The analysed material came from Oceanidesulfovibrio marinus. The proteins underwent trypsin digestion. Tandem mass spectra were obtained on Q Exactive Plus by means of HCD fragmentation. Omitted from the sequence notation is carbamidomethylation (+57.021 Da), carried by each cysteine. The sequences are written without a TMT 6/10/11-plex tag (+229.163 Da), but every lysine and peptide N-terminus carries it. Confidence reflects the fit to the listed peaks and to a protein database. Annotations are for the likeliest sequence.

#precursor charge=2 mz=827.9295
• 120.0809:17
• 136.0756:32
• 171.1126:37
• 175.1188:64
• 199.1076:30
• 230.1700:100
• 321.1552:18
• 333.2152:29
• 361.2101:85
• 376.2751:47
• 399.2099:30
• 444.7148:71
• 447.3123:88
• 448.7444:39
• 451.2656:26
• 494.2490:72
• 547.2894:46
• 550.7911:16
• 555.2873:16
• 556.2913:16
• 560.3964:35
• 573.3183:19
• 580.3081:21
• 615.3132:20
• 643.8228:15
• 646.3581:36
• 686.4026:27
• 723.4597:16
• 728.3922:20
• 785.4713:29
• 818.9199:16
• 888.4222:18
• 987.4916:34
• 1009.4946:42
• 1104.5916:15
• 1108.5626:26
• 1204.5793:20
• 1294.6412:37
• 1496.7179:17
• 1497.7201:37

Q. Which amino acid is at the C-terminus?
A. Arginine, R.

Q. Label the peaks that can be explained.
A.
m/z 175.1188: y1
m/z 451.2656: y3
m/z 580.3081: y4
m/z 1009.4946: y9
m/z 1108.5626: y10
m/z 1294.6412: y11
m/z 361.2101: b1
m/z 547.2894: b2
m/z 646.3581: b3
m/z 1204.5793: b9
m/z 321.1552: y2-NH3
m/z 333.2152: a1
m/z 818.9199: prec-H2O^2+
m/z 136.0756: Imm-Y
m/z 230.1700: intact tag

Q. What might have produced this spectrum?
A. MWVGSVGEELYR
Estimated probability: 99%

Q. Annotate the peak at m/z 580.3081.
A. The signal at m/z 580.3081 is annotated y4: the last 4 residues (ELYR), charge 1+.

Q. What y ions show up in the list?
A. y1, y3, y4, y9, y10 and y11.

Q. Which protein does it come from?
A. Universal stress protein (E8L03_13590, A0ABX6NH18), residues 120 to 131 (other genes whose proteins hold it: 1).

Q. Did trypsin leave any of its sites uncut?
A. No missed cleavages.